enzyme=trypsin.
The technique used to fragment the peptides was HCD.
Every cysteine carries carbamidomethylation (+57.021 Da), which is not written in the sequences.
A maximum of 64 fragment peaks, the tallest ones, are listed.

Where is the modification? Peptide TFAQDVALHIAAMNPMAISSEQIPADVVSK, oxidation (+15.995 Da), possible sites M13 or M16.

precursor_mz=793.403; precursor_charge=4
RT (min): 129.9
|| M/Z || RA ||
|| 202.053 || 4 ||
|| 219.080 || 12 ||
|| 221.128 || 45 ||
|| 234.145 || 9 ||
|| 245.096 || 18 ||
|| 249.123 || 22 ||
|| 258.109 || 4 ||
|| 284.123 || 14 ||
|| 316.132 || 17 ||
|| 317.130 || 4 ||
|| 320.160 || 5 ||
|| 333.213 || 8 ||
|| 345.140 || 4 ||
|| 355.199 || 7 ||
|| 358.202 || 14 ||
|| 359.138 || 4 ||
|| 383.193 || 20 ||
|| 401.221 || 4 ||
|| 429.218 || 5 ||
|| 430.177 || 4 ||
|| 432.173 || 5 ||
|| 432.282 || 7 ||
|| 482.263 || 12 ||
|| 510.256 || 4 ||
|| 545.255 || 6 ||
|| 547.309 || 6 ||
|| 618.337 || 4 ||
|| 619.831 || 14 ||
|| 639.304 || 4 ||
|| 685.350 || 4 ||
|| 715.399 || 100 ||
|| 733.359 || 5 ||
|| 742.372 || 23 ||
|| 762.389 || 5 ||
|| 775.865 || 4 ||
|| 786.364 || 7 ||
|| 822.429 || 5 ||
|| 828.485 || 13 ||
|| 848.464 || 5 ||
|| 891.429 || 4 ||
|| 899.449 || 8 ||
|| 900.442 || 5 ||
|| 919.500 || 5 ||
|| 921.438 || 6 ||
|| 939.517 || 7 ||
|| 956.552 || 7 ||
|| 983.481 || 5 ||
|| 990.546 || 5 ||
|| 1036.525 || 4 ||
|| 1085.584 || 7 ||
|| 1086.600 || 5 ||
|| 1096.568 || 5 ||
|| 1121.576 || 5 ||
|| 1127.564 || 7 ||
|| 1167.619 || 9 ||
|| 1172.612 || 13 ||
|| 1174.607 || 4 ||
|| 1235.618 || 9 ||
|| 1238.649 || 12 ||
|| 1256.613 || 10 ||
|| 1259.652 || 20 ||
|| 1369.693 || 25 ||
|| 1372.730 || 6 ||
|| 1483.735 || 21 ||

Take b14(2+) at 742.372, b13 at 1369.693 and b14 at 1483.735: this evidence fits M16 and not M13. Result: site M16, TFAQDVALHIAAMNPM[Oxidation]AISSEQIPADVVSK.

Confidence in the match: 99%
Matched peaks:
- y7, 715.399
- a2, 221.128
- b13, 1369.693
- b14(2+), 742.372
- b2, 249.123
- b14, 1483.735
- y12, 1259.652
- PADV internal, 383.193
- PM[Oxidation] internal, 245.096
- PM[Oxidation]A internal, 316.132
- y7(2+), 358.202
- PAD internal, 284.123
- b12(2+), 619.831
- y8, 828.485
- y11, 1172.612
- b12, 1238.649
- PADVV internal, 482.263
- b11, 1167.619
- y2, 234.145
- y3, 333.213
- y4, 432.282
- y10, 1085.584
- y9-NH3, 939.517
- y13, 1372.730
- y5, 547.309
- b3, 320.160
- SSEQ internal, 432.173
- b7, 733.359
- b10, 1096.568
- PM[Oxidation]AI internal, 429.218
- AMN internal, 317.130
- SEQ internal, 345.140
- NPM[Oxidation] internal, 359.138
- EQ internal, 258.109
- b13(2+), 685.350
- b17-NH3(2+), 891.429
- NPM[Oxidation]A internal, 430.177
Likely co-fragmented peptide: AM[Oxidation]IEDLIFEAYEK (2+, m/z 794.39): b2 219.080, y4 510.256, y6 786.364, y7 899.449, y9 1127.564, y10 1256.613